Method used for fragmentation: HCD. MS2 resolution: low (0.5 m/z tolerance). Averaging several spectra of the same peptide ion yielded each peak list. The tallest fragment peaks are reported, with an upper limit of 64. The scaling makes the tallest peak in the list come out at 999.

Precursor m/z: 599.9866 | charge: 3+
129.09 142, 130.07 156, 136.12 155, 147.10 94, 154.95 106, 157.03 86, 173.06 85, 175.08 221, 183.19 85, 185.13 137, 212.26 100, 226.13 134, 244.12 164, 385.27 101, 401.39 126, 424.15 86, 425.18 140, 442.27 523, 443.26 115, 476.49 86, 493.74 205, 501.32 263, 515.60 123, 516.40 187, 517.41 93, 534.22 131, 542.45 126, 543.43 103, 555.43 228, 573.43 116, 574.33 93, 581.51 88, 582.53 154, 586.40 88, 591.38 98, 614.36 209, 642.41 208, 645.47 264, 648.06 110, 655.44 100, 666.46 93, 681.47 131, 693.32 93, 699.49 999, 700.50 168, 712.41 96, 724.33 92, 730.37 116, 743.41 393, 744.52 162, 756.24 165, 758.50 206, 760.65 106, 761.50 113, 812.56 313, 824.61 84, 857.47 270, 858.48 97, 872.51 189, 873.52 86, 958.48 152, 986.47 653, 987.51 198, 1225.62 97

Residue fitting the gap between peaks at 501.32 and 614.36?
A gap of 113.04 fits leucine or isoleucine (L/I), residue mass 113.08.

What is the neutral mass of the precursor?
Using (m/z − 1.00728) × 3, the mass is 1796.938 Da.

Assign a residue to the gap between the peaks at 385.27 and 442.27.
A residue mass of 57.02, that of glycine (G), matches the observed gap of 57.00.

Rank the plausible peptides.
RSGAELENELGSIGPIR
Probability: 0.99

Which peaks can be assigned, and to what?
[(699.49, "y7"), (986.47, "b9"), (442.27, "y4"), (743.41, "b7"), (812.56, "y8 or b16++"), (857.47, "b8"), (501.32, "b5"), (555.43, "y5"), (175.08, "y1"), (614.36, "b6"), (642.41, "y6"), (493.74, "b9++"), (987.51, "b9 M+1"), (700.50, "y7 M+1"), (756.24, "b15++"), (244.12, "b2"), (744.52, "b7 M+1"), (129.09, "a1"), (226.13, "b2-H2O"), (681.47, "y7-H2O"), (443.26, "y4 M+1"), (385.27, "y3"), (1225.62, "b12-H2O"), (858.48, "b8 M+1"), (586.40, "a6")]

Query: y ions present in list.
y1, y3, y4, y5, y6 and y7.

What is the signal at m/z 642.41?
m/z 642.41, ion y6, the last 6 residues (SIGPIR), charge 1+.

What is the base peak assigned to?
The peak at m/z 699.49 is the ion y7, which here means the last 7 residues (GSIGPIR), charge 1+.